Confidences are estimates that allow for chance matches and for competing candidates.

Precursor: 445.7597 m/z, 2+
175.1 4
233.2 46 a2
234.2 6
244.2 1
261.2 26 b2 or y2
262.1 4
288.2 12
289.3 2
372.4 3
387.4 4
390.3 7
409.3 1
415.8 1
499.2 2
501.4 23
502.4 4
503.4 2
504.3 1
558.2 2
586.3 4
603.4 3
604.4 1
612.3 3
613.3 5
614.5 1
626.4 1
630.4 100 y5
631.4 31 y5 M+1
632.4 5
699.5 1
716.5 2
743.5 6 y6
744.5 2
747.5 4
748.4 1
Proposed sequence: M(+15.99)LKIQNK (likely, 80%); or FLAEAAIR (unlikely, 5%)
The fragments do not clearly separate these candidates.
Precursor neutral mass: 889.505 Da

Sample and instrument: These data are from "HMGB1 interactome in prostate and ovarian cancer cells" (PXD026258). Sample from Homo sapiens. Affinity purification-mass spectrometry was used to map the HMGB1 interactome in prostate (PC-3) and ovarian (SKOV-3) cancer cell lines, from whole cell lysates and from nuclear and cytoplasmic extracts, each with an isotype IgG control. A THOC5 immunoprecipitation from PC-3 cells tested the link between the THOC and septin complexes. Conditions of this sample: material: cancer cells. For digestion, trypsin was used. Measured on LTQ Orbitrap Velos (CID). Fragment tolerance: 0.5 m/z.